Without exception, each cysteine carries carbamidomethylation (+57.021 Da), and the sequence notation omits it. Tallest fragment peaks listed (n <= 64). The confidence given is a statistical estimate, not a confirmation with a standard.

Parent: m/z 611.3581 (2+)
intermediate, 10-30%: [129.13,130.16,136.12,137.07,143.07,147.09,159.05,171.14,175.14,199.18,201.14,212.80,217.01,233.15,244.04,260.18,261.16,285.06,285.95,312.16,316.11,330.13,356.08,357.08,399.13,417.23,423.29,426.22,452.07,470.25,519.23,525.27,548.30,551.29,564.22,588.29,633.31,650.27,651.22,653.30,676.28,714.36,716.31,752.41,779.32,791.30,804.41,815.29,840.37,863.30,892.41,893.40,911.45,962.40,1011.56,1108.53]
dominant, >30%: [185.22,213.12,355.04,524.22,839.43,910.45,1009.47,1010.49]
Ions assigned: 129.13 = y1-H2O; 136.12 = Y immonium; 147.09 = y1; 185.22 = a2; 213.12 = b2; 260.18 = y2; 312.16 = b3; 423.29 = y3; 470.25 = b5; 524.22 = y4; 525.27 = y4 13C; 551.29 = b6-H2O; 653.30 = y5; 752.41 = y6; 839.43 = y7; 840.37 = y7 13C; 892.41 = y8-H2O; 910.45 = y8; 911.45 = y8 13C; 962.40 = b9; 1009.47 = y9; 1010.49 = y9 13C; 1108.53 = y10
Best match: IVVASVETYLK
Match probability: 0.99
Protein: Gas vesicle protein A (gvpA, Q112M8); Measured neutral mass: 1220.702 Da

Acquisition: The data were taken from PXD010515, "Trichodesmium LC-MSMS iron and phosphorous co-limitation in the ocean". The sample derives from Trichodesmium erythraeum IMS101. The sample: strain: IMS101. The sample was digested using trypsin. Measurements were performed with Orbitrap Fusion as the instrument. The fragment scans are low resolution (about ±0.5 m/z).